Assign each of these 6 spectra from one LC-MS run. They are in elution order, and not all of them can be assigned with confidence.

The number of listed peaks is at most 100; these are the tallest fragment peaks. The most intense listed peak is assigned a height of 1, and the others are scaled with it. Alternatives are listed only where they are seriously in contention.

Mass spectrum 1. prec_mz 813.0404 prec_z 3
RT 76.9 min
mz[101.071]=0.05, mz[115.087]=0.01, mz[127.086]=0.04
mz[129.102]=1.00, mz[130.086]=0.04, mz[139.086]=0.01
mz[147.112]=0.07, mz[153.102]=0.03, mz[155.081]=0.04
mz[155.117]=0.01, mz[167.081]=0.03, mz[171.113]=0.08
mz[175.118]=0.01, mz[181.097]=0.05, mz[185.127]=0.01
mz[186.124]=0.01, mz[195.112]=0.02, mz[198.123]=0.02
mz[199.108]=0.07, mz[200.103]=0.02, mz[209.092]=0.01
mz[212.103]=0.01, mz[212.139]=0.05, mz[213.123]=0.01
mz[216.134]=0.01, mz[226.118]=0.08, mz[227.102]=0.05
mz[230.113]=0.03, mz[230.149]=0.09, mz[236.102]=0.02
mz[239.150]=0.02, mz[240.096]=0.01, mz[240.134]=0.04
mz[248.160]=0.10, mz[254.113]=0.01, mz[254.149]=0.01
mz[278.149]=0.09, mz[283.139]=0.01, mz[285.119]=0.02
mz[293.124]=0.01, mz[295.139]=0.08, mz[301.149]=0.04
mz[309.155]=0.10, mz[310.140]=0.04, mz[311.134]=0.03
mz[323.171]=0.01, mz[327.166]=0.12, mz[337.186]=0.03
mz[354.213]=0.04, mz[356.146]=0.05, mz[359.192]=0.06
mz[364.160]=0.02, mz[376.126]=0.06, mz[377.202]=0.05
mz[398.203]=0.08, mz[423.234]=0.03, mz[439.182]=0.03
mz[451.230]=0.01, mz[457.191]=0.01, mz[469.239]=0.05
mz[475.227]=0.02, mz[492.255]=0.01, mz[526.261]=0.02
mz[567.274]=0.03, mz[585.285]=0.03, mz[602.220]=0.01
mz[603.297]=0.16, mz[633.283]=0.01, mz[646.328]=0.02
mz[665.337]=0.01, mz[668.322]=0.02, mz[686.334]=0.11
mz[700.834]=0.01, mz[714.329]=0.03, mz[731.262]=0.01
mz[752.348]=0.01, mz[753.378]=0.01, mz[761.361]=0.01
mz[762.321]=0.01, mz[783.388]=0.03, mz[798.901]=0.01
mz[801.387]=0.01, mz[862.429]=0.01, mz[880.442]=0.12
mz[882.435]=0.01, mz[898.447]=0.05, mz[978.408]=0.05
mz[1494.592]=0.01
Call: TKPTQAAGPSS(+79.97)PQKPPT(+79.97)PEETK [70%] or TKPTQAAGPS(+79.97)SPQKPPT(+79.97)PEETK [10%]
The peaks do not settle the modification site.
Ions assigned (first sequence): 147.112 = y1, 248.160 = y2, 377.202 = y3, 603.297 = y5, 978.408 = y8, 230.149 = b2, 129.102 = y1-H2O, 130.086 = y1-NH3, 359.192 = y3-H2O, 585.285 = y5-H2O, 686.334 = y6-H3PO4, 783.388 = y7-H3PO4, 880.442 = y8-H3PO4, 212.139 = b2-H2O, 213.123 = b2-NH3, 200.103 = AAG internal, 226.118 = AGP internal, 283.139 = TQA-H2O internal, 301.149 = TQA internal, 309.155 = PTQ-H2O internal, 327.166 = PTQ internal, 354.213 = PQK internal, 356.146 = PEE internal, 376.126 = PPT(+79.97) internal, 398.203 = PTQA internal, 457.191 = PEET internal, 469.239 = PTQAA internal, 526.261 = PTQAAG internal, 602.220 = PPT(+79.97)PE internal, 731.262 = PPT(+79.97)PEE internal, 101.071 = imm Q

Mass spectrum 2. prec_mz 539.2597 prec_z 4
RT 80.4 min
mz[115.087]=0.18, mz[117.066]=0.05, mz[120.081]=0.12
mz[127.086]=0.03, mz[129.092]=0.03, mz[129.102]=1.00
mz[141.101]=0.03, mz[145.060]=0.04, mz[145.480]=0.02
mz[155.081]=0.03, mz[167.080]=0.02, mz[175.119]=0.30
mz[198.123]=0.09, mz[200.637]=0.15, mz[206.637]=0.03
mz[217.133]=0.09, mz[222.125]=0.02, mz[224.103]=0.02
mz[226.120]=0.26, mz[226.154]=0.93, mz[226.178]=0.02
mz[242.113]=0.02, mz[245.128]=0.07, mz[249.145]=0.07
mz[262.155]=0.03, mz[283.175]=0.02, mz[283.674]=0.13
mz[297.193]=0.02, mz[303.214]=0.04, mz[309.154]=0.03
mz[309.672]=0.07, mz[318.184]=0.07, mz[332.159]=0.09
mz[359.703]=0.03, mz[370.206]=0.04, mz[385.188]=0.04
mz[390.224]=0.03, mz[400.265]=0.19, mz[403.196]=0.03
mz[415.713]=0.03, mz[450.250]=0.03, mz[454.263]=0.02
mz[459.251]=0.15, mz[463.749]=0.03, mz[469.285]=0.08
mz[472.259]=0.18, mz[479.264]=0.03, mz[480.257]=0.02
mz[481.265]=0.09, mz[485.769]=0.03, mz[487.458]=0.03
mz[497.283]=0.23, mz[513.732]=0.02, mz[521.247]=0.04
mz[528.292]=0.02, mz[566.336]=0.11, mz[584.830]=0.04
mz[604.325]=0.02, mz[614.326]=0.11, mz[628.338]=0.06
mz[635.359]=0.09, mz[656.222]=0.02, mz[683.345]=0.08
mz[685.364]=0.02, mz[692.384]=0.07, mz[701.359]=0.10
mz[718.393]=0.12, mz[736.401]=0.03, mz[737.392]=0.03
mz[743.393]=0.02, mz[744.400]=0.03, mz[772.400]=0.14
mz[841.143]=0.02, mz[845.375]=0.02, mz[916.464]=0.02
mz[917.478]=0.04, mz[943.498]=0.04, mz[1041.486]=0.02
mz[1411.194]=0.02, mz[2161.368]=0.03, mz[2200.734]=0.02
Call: SGPKPFSAPKPQTS(+79.97)PS(+79.97)PKR [90%] or SGPKPFSAPKPQT(+79.97)SPS(+79.97)PKR [10%]
The peaks do not settle the modification site.
Molecular formula: C89H146N26O32P2
From protein: Adenylyl cyclase-associated protein 1 (CAP1, Q01518)
Ions assigned (first sequence): 175.119 = y1, 303.214 = y2, 400.265 = y3, 200.637 = y3^2, 145.060 = b2, 242.113 = b3, 370.206 = b4, 614.326 = b6, 701.359 = b7, 772.400 = b8, 469.285 = y4-H3PO4, 566.336 = y5-H3PO4, 283.674 = y5-H3PO4^2, 224.103 = b3-H2O, 683.345 = b7-H2O, 117.066 = a2, 744.400 = a8, 283.175 = GPK internal, 297.193 = APK internal, 332.159 = PFS internal, 403.196 = PFSA internal, 120.081 = imm F

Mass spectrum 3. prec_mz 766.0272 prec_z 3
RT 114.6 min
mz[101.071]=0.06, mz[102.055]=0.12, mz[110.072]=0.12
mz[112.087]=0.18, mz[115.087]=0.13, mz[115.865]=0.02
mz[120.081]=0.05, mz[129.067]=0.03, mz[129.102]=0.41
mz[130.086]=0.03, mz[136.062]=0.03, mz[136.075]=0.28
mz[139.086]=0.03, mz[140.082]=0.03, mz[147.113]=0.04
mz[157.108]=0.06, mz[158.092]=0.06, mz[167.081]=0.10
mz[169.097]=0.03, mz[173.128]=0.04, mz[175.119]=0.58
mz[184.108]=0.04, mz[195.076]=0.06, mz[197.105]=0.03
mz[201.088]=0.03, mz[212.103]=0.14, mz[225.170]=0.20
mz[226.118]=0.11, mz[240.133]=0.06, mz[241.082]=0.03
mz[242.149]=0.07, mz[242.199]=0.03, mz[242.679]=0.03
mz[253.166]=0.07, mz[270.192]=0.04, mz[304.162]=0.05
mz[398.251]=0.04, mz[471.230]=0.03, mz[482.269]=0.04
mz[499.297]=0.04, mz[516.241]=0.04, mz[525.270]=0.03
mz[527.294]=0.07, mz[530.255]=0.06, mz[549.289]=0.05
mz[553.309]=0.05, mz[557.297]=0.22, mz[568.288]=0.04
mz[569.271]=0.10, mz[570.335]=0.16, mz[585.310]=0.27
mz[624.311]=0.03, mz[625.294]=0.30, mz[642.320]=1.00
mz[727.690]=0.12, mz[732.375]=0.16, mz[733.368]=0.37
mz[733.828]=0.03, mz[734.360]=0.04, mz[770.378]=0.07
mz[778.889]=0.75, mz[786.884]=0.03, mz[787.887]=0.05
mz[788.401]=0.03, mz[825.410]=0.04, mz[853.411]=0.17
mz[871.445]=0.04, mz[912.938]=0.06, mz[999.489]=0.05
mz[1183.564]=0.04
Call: RLQEDPNYS(+79.97)PQRFPNAQR [99%]
Molecular formula: C95H147N32O33P
From protein: Large proline-rich protein BAG6 (BAG6, P46379)
Ions assigned: 175.119 = y1, 585.310 = y5, 732.375 = y6, 557.297 = y9^2, 270.192 = b2, 398.251 = b3, 527.294 = b4, 642.320 = b5, 853.411 = b7, 157.108 = y1-H2O, 158.092 = y1-NH3, 471.230 = y4-NH3, 568.288 = y5-NH3, 871.445 = y7-NH3, 778.889 = y13-H3PO4^2, 253.166 = b2-NH3, 624.311 = b5-H2O, 625.294 = b5-NH3, 912.938 = b15-H3PO4^2, 242.199 = a2, 499.297 = a4, 733.368 = p-H3PO4^3, 184.108 = PN-CO internal, 212.103 = PN internal, 226.118 = PQ internal, 242.149 = LQ internal, 101.071 = imm Q, 102.055 = imm E, 112.087 = imm R-NH3, 120.081 = imm F, 136.075 = imm Y

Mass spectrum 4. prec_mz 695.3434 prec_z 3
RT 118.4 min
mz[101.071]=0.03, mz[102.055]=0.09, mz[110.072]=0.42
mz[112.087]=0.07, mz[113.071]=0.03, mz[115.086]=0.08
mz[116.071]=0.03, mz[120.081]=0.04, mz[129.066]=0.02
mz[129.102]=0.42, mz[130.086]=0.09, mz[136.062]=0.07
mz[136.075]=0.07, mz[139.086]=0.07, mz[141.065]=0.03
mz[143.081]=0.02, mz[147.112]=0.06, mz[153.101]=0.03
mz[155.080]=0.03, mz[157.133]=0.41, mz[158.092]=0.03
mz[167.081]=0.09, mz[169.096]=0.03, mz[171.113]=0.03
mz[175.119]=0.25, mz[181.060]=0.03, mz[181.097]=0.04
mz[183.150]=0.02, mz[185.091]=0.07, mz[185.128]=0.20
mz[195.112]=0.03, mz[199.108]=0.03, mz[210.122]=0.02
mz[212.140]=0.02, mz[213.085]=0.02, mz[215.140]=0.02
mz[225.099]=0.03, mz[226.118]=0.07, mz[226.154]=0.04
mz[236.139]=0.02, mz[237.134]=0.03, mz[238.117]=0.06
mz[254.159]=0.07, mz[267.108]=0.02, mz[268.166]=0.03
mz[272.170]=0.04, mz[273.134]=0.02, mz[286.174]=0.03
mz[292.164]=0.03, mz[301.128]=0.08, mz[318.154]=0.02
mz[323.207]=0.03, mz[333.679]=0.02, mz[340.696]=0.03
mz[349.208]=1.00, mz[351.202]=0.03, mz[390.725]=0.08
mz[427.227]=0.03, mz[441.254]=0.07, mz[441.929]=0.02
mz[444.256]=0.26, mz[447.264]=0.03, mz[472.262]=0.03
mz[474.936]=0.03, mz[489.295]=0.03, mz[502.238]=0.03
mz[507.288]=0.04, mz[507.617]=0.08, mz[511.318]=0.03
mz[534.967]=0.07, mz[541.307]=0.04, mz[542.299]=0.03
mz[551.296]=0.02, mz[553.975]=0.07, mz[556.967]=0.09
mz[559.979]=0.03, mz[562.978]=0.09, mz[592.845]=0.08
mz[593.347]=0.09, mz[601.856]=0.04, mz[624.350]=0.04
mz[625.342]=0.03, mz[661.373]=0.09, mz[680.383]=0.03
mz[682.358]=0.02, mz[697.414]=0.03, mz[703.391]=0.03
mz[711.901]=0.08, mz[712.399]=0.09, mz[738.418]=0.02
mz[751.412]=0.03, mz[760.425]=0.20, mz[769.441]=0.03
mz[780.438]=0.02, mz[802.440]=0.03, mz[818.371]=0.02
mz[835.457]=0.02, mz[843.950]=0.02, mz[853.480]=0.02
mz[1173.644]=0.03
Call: ALTT(+79.97)PTHYKLT(+79.97)PRPATR [85%] or ALT(+79.97)TPTHYKLT(+79.97)PRPATR [10%]
The peaks do not settle the modification site.
Molecular formula: C86H144N26O30P2
From protein: Nuclear pore complex protein Nup98-Nup96 (NUP98, P52948)
Ions assigned (first sequence): 175.119 = y1, 444.256 = y4, 697.414 = y6, 349.208 = y6^2, 185.128 = b2, 286.174 = b3, 158.092 = y1-NH3, 427.227 = y4-NH3, 680.383 = y6-NH3, 340.696 = y6-NH3^2, 390.725 = y7-H3PO4^2, 447.264 = y8-H3PO4^2, 511.318 = y9-H3PO4^2, 551.296 = y9-H2O^2, 592.845 = y10-H3PO4^2, 661.373 = y11-H3PO4^2, 711.901 = y12-H3PO4^2, 760.425 = y13-H3PO4^2, 268.166 = b3-H2O, 157.133 = a2, 169.096 = PA internal, 171.113 = PT-CO internal, 181.097 = PT-H2O internal, 199.108 = PT internal, 215.140 = LT internal, 254.159 = PR internal, 273.134 = HY-CO internal, 292.164 = YK internal, 301.128 = HY internal, 110.072 = imm H, 112.087 = imm R-NH3, 136.075 = imm Y, 593.347 = y10-H3PO4^2 13C, 712.399 = y12-H3PO4^2 13C

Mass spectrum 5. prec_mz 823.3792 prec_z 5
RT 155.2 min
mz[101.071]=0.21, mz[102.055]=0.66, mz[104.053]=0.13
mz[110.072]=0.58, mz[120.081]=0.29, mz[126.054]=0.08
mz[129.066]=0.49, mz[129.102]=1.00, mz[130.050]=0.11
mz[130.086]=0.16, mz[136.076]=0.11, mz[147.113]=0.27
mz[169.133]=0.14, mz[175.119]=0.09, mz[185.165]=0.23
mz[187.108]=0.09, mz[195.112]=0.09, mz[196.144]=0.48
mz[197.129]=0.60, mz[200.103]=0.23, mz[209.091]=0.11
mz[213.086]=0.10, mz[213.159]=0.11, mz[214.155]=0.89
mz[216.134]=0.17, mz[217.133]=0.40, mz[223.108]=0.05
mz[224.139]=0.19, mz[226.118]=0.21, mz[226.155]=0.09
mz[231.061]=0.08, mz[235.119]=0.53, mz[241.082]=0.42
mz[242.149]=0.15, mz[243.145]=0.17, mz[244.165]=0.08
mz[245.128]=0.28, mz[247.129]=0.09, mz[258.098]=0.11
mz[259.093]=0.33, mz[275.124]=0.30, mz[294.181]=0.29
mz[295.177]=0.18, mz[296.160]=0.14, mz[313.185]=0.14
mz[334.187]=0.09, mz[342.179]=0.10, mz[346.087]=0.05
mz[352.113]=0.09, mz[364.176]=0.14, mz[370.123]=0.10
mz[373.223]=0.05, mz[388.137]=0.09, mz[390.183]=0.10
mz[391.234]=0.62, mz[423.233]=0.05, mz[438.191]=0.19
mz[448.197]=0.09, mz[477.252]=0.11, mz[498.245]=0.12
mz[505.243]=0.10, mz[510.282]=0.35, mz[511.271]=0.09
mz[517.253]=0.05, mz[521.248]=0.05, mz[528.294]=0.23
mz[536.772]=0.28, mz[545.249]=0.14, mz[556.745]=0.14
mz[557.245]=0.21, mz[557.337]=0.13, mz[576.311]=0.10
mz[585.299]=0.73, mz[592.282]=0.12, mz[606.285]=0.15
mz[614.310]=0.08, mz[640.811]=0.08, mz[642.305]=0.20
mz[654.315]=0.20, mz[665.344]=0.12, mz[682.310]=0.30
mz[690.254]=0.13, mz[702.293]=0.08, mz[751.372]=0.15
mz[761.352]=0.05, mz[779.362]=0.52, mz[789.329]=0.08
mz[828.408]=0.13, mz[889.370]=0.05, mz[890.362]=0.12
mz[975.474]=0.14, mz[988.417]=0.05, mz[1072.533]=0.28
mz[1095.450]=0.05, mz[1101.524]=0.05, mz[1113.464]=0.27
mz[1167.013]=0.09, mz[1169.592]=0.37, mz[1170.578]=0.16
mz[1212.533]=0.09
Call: QIAQS(+79.97)KEDDDVIVNKPHVSDEEEEEPPFYHHPFK [85%]
Molecular formula: C179H263N46O64P
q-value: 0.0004
From protein: Protein SON (SON, P18583)
Ions assigned: 147.113 = y1, 294.181 = y2, 391.234 = y3, 528.294 = y4, 665.344 = y5, 828.408 = y6, 975.474 = y7, 1072.533 = y8, 536.772 = y8^2, 1169.592 = y9, 585.299 = y9^2, 242.149 = b2, 313.185 = b3, 1095.450 = b9, 761.352 = b13^2, 129.102 = y1-H2O, 130.086 = y1-NH3, 373.223 = y3-H2O, 510.282 = y4-H2O, 511.271 = y4-NH3, 640.811 = y10-H2O^2, 1167.013 = y19-NH3^2, 224.139 = b2-H2O, 295.177 = b3-H2O, 296.160 = b3-NH3, 423.233 = b4-H2O, 556.745 = b10-H3PO4^2, 606.285 = b11-H3PO4^2, 101.071 = a1, 214.155 = a2, 334.187 = PHV internal, 342.179 = PPF internal, 346.087 = DDD internal, 370.123 = EEE-H2O internal, 388.137 = EEE internal, 438.191 = YHH internal, 448.197 = FYH internal, 505.243 = PPFY internal, 545.249 = PFYH internal, 642.305 = PPFYH internal, 682.310 = PFYHH internal, 779.362 = PPFYHH internal, 102.055 = imm E, 110.072 = imm H, 120.081 = imm F, 136.076 = imm Y

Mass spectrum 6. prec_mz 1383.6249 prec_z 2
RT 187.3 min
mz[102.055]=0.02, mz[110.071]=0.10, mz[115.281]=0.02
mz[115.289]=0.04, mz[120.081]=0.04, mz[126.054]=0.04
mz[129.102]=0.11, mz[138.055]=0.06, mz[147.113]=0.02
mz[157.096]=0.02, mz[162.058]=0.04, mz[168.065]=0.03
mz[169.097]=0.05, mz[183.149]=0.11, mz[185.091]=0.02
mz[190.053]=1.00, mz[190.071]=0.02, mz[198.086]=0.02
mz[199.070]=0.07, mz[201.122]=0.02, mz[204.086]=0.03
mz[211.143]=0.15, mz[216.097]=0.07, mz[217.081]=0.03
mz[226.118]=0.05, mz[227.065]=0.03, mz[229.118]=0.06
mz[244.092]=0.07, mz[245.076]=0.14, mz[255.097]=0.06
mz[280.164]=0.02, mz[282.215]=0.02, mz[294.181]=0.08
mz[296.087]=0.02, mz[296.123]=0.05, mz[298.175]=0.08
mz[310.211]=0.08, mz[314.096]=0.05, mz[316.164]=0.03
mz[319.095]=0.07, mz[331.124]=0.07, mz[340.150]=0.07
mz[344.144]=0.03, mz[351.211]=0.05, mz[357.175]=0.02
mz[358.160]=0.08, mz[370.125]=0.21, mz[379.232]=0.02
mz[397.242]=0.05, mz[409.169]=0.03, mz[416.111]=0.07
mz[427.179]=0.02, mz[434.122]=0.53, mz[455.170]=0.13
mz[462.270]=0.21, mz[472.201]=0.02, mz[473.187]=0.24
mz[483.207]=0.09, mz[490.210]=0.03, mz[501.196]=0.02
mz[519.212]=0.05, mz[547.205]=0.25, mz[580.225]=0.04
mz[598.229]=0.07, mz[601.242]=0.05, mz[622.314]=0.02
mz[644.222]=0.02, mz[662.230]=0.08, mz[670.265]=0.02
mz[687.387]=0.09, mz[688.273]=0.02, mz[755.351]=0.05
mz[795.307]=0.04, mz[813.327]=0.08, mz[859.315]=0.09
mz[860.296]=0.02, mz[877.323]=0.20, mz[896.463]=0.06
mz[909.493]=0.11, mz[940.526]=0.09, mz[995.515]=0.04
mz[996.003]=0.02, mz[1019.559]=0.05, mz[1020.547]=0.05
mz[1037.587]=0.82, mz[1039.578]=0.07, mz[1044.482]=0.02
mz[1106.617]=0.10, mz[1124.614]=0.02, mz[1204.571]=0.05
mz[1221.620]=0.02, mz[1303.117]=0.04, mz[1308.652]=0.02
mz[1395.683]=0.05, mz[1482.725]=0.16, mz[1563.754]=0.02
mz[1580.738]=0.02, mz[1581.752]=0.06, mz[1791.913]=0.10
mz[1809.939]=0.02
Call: (+42.01)-M(+15.99)EDLDQSPLVSSSDS(+79.97)PPRPQPAFK [95%]
Molecular formula: C115H181N30O45PS
From protein: Reticulon-4 (RTN4, Q9NQC3)
Ions assigned: 147.113 = y1, 294.181 = y2, 462.270 = y4, 687.387 = y6, 940.526 = y8, 1037.587 = y9, 190.053 = b1, 319.095 = b2, 434.122 = b3, 547.205 = b4, 662.230 = b5, 877.323 = b7, 129.102 = y1-H2O, 1106.617 = y10-H3PO4, 1482.725 = y14-H3PO4, 896.463 = y17-H3PO4^2, 1044.482 = y19-NH3^2, 255.097 = b2-CH4SO, 370.125 = b3-CH4SO, 416.111 = b3-H2O, 483.207 = b4-CH4SO, 644.222 = b5-H2O, 813.327 = b7-CH4SO, 859.315 = b7-H2O, 860.296 = b7-NH3, 162.058 = a1, 519.212 = a4, 157.096 = SP-CO internal, 169.097 = PA internal, 183.149 = PL-CO internal, 185.091 = SP internal, 198.086 = QS-H2O internal, 201.122 = DL-CO internal, 211.143 = PL internal, 216.097 = QS internal, 217.081 = ED-CO internal, 226.118 = PQ internal, 227.065 = ED-H2O internal, 229.118 = DL internal, 244.092 = DQ internal, 245.076 = ED internal, 280.164 = SPL-H2O internal, 298.175 = SPL internal, 310.211 = PLV internal, 316.164 = PAF internal, 331.124 = DQS internal, 340.150 = EDL-H2O internal, 344.144 = DLD internal, 351.211 = PPR internal, 357.175 = LDQ internal, 358.160 = EDL internal, 397.242 = SPLV internal, 472.201 = DLDQ internal, 473.187 = EDLD internal, 102.055 = imm E, 120.081 = imm F

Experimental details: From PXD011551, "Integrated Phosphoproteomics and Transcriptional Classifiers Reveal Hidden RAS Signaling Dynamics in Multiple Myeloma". Taxonomy: Homo sapiens. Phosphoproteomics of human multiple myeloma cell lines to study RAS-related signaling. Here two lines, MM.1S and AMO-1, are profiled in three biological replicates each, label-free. Experimental condition: health: multiple myeloma; strain: MM.1S; extract: phosphopeptide enrichment (Fe3+-IMAC). The proteins underwent trypsin digestion. The peptide ions were fragmented by HCD; the mass spectrometer was Q Exactive Plus.